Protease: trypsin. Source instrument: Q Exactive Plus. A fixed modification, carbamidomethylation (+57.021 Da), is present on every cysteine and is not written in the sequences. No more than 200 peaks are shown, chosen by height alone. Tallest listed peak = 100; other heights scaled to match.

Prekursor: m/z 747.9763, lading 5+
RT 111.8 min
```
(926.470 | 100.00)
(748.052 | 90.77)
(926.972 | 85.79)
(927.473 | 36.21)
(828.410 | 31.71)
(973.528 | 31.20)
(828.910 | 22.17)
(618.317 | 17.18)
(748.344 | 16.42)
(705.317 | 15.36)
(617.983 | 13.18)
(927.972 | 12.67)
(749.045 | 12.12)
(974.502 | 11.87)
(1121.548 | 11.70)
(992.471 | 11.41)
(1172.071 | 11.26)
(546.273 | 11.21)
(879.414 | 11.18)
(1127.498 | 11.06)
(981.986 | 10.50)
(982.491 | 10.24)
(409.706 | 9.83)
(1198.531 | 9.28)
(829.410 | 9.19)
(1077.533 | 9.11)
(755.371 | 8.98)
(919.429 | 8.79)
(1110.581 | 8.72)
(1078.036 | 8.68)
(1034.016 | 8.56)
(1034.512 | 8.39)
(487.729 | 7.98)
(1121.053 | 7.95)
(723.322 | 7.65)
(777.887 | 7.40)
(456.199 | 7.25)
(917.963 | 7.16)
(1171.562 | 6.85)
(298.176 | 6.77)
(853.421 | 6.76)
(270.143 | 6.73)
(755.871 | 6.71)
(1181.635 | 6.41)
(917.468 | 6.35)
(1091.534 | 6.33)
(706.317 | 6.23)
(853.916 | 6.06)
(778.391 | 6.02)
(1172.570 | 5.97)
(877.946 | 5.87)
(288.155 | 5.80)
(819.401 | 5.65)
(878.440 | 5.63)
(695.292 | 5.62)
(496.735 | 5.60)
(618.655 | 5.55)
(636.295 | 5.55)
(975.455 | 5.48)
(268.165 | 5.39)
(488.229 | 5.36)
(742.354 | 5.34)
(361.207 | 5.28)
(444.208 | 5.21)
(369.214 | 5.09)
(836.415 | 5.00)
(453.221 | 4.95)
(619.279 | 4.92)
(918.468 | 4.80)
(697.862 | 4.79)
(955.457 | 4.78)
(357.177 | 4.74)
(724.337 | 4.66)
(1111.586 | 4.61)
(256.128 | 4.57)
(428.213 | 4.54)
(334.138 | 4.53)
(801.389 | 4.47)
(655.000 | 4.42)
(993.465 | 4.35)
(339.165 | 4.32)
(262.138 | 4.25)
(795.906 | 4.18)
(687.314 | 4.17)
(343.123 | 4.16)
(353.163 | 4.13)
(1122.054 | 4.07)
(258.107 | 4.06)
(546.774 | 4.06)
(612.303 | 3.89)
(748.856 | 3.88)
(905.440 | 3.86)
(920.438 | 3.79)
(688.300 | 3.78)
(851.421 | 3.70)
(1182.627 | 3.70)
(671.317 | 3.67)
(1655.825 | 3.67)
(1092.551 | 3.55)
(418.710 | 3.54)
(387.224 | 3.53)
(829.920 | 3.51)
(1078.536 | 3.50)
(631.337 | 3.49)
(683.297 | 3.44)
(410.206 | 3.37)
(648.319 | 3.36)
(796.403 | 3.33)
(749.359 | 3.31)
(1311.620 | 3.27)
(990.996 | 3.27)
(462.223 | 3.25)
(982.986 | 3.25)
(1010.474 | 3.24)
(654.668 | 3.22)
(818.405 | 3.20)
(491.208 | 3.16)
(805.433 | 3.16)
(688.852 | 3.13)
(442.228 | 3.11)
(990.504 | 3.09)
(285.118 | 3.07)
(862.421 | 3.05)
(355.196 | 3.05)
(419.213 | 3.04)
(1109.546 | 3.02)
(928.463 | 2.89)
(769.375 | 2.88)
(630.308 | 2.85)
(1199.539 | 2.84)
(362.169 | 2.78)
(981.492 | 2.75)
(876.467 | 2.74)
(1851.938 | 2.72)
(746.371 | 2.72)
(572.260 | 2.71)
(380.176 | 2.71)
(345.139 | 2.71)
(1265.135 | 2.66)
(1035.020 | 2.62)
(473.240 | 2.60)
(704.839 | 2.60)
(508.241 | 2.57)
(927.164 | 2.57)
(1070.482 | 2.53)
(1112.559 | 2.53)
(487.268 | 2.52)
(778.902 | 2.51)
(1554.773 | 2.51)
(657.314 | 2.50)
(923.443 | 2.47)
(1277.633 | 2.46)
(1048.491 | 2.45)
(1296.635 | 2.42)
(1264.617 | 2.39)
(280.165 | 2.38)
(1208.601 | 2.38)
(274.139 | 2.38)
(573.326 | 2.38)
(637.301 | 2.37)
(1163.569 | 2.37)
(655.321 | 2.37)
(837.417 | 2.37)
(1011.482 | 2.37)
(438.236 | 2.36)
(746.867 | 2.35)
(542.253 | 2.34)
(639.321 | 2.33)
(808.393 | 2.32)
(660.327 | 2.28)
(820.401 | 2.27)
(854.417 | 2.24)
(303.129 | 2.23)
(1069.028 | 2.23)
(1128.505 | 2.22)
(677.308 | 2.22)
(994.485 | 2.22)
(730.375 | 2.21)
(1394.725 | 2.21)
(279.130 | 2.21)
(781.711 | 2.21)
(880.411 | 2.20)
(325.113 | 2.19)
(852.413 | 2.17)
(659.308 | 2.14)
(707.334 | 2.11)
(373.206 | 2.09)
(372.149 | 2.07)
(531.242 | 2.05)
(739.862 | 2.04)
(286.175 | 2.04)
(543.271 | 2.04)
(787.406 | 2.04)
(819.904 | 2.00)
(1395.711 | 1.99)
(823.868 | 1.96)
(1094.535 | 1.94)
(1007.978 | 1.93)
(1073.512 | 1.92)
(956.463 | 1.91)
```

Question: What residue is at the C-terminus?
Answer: Lysine, written K.

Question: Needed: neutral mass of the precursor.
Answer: In daltons, 3734.845, from (m/z − 1.00728) × 5.

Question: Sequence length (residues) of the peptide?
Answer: 36 residues long.

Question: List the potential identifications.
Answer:
  QSSGLYSLSSVVSVTSSSQPVTCNVAHPATNTKVDK: confident, 99%

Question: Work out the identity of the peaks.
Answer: 256.128 (int. SSV-H2O); 262.138 (y(2)); 268.165 (int. SVV-H2O); 270.143 (int. PAT); 274.139 (int. SSV); 280.165 (int. PVT-H2O); 285.118 (b(3)-H2O); 286.175 (int. SVV); 288.155 (int. SLS); 298.176 (int. PVT); 303.129 (b(3)); 343.123 (b(4)-NH3); 361.207 (y(3)); 373.206 (int. SSVV); 387.224 (int. LSSV); 456.199 (b(5)-NH3); 473.240 (b(5)); 487.268 (y(9)++); 573.326 (y(5)-NH3); 617.983 (y(17)+++); 618.317 (y(17)+++ iso1); 618.655 (y(17)+++ iso2); 619.279 (b(6)-NH3); 636.295 (b(6)); 637.301 (b(6) iso1); 671.317 (int. PVTCNV); 697.862 (y(13)++); 705.317 (b(7)-H2O); 706.317 (b(7)-H2O iso1); 723.322 (b(7)); 769.375 (y(14)-NH3++); 777.887 (y(14)++); 778.391 (y(14)++ iso1); 805.433 (y(7)); 818.405 (b(8)-H2O); 819.401 (b(8)-NH3); 820.401 (b(8)-NH3 iso1); 828.410 (y(15)++); 828.910 (y(15)++ iso1); 829.410 (y(15)++ iso2); 836.415 (b(8)); 837.417 (b(8) iso1); 876.467 (y(8)); 877.946 (y(16)++); 878.440 (y(16)++ iso1); 905.440 (b(9)-H2O); 917.468 (y(17)-H2O++); 917.963 (y(17)-H2O++ iso1); 918.468 (y(17)-H2O++ iso2); 923.443 (b(9)); 926.470 (y(17)++); 926.972 (y(17)++ iso1); 927.473 (y(17)++ iso2); 927.972 (y(17)++ iso3); 973.528 (y(9)); 981.492 (y(18)-H2O++); 981.986 (y(18)-NH3++); 982.491 (y(18)-NH3++ iso1); 982.986 (y(18)-NH3++ iso2); 990.504 (y(18)++); 992.471 (b(10)-H2O); 1010.474 (b(10)); 1011.482 (b(10) iso1); 1034.016 (y(19)++); 1034.512 (y(19)++ iso1); 1035.020 (y(19)++ iso2); 1069.028 (y(20)-NH3++); 1077.533 (y(20)++); 1078.036 (y(20)++ iso1); 1078.536 (y(20)++ iso2); 1091.534 (b(11)-H2O); 1109.546 (b(11)); 1110.581 (y(10)); 1111.586 (y(10) iso1); 1121.053 (y(21)++); 1121.548 (y(21)++ iso1); 1122.054 (y(21)++ iso2); 1171.562 (y(22)++); 1172.071 (y(22)++ iso1); 1172.570 (y(22)++ iso2); 1181.635 (y(11)); 1208.601 (b(12)); 1264.617 (y(24)++); 1277.633 (b(13)-H2O); 1394.725 (b(14)); 1554.773 (y(14)); 1655.825 (y(15)); 1851.938 (y(17))

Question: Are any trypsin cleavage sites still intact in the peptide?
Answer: The number of missed sites is 1: after K33.

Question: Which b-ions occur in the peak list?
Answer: b3, b5, b6, b7, b8, b9, b10, b11, b12 and b14.

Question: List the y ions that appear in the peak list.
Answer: y2, y3, y7, y8, y9, y10, y11, y13, y14, y15, y16, y17, y18, y19, y20, y21, y22 and y24.

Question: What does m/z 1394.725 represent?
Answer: m/z 1394.725 corresponds to b(14), i.e. the first 14 residues (QSSGLYSLSSVVSV), charge 1+.